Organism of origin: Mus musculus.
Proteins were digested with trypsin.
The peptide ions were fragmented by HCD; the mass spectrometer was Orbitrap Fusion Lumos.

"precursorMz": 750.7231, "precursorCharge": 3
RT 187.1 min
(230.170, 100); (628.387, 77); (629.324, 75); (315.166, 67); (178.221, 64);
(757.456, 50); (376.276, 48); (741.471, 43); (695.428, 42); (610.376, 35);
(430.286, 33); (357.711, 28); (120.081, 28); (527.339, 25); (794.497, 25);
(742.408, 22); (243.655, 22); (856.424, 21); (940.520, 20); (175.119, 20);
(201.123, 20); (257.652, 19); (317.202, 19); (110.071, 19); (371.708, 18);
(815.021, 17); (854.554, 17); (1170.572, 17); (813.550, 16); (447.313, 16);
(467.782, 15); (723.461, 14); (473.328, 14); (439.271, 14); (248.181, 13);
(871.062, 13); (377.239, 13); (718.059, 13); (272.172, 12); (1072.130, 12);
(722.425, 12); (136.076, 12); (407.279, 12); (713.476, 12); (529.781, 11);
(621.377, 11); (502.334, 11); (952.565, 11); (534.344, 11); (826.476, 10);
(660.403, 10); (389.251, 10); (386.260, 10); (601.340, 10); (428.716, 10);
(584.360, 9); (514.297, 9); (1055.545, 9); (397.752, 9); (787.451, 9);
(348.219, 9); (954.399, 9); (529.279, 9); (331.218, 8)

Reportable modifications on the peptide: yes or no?
Yes; a TMT 6/10/11-plex tag on the N-terminus and phosphorylation on S11.

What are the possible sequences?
{"[TMT6plex]-SPLTILQDDNS[Phospho]PGTLTLR": "99%"}

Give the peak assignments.
175.119 y1; 230.170 tag ion; 317.202 b1; 386.260 a2; 389.251 y3; 502.334 y4; 527.339 b3; 610.376 b4-H2O; 628.387 b4; 660.403 y6; 713.476 a5; 718.059 parent-H3PO4(3+); 723.461 b5-H2O; 741.471 b5; 757.456 y7; 826.476 y8-H3PO4; 854.554 b6; 940.520 y9-H3PO4; 1055.545 y10-H3PO4; 1170.572 y11-H3PO4

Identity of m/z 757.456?
You are looking at y7 at m/z 757.456, which corresponds to the last 7 residues (PGTLTLR), charge 1+.

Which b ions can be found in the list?
b1, b3, b4, b5 and b6.

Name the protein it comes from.
Cell division cycle-associated protein 3 (Cdca3, Q99M54), residues 197 to 214.